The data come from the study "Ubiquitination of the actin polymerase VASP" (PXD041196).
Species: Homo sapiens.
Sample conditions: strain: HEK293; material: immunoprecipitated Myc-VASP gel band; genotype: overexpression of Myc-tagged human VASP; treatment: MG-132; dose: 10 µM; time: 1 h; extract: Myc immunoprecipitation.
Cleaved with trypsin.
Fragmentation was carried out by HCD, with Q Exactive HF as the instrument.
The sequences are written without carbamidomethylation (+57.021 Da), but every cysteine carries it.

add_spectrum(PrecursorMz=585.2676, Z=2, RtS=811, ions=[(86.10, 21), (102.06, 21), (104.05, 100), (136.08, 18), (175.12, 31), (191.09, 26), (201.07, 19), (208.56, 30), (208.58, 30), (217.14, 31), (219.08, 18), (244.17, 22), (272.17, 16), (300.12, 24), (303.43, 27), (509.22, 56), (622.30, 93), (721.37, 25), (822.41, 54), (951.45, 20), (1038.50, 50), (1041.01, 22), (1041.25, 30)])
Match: MSETVICSSR - 99%
Elemental formula: C45H80N14O18S2
Intensity explained: 68%
Bond coverage: 7 of 9
Source protein: Vasodilator-stimulated phosphoprotein (VASP, P50552)
Species: Homo sapiens
Neutral mass: 1168.521 Da
Residues whose order the peaks leave open: C7-S9
Ion assignments: immonium L/I = 86.10, immonium E = 102.06, immonium M = 104.05, y1 = 175.12, a2 = 191.09, b2-H2O = 201.07, b2 = 219.08, y4 = 509.22, y5 = 622.30, y6 = 721.37, y7 = 822.41, y8 = 951.45, y9 = 1038.50